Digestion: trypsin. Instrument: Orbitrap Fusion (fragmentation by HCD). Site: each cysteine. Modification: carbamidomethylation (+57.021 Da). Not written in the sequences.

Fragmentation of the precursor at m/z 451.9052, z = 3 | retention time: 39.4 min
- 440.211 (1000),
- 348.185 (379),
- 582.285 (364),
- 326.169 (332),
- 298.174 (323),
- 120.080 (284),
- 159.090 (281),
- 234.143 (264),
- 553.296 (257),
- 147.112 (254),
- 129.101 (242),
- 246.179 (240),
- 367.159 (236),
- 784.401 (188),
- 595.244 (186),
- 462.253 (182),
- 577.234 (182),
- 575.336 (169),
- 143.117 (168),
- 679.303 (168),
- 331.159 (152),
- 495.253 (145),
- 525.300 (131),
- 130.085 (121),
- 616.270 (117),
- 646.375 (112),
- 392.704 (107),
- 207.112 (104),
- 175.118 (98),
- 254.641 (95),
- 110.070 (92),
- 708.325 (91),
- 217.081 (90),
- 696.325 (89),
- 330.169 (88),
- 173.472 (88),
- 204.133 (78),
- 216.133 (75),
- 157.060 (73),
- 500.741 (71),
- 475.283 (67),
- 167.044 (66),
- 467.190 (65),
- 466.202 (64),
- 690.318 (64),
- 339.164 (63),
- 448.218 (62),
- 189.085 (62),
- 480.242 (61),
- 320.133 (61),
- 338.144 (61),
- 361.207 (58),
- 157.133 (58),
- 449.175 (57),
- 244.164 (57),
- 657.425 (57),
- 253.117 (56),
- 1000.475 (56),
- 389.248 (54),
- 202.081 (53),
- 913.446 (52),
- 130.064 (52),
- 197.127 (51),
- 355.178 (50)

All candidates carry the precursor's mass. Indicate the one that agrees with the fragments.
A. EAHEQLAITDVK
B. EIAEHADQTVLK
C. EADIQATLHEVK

A, i.e. EAHEQLAITDVK.

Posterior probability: 0.99
Interpreted peaks:
- y1, 147.11
- y2, 246.18
- y3, 361.21
- y4, 462.25
- y5, 575.34
- y6, 646.38
- b3, 338.14
- b4, 467.19
- b5, 595.24
- b6, 708.33
- y1-H2O, 129.10
- y1-NH3, 130.09
- b3-H2O, 320.13
- b4-H2O, 449.18
- b5-H2O, 577.23
- b6-H2O, 690.32
- internal-AHEQ, 466.20
- H immonium, 110.07
Likely also present: GLWSEGGGSHTIR [z=3] - y1 175.12, y3 389.25, y8 784.40, y9 913.45, y10 1000.48